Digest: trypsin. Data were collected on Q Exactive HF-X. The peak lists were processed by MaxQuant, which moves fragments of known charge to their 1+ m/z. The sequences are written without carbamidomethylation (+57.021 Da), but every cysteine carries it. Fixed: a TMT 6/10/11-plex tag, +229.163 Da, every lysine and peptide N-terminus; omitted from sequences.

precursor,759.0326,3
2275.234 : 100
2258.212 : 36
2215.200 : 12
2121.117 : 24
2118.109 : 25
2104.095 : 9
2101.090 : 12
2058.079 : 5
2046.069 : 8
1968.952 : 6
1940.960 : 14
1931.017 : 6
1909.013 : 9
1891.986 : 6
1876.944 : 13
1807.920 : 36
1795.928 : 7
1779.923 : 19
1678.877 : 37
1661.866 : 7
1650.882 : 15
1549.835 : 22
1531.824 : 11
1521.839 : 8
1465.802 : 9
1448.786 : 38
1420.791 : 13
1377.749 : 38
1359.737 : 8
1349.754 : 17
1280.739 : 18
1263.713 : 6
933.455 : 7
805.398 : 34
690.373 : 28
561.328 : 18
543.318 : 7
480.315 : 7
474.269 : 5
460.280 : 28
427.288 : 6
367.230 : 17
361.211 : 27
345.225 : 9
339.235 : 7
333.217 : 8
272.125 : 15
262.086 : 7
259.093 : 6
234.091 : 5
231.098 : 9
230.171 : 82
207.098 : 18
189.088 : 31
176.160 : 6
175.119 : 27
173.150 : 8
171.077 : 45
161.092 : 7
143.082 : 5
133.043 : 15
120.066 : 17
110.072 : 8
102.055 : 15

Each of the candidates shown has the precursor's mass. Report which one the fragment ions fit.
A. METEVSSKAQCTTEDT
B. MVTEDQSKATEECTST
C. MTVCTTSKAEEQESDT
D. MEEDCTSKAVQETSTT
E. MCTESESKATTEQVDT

B, peptide MVTEDQSKATEECTST. Matching b and y ions: 3 for A, 13 for B, 3 for C, 3 for D and 2 for E.

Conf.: secure
Peaks accounted for: y1-H2O 102.055; y1 120.066; Imm-C(cam) 133.043; y2-H2O 189.088; y2 207.098; cleaved tag 230.171; a1 333.217; b1 361.211; b2 460.280; b3-H2O 543.318; b3 561.328; b4 690.373; b5 805.398; b6 933.455; a8 1349.754; b8-H2O 1359.737; b8 1377.749; a9 1420.791; b9 1448.786; a10 1521.839; b10-H2O 1531.824; b10 1549.835; a11 1650.882; b11 1678.877; a12 1779.923; b12 1807.920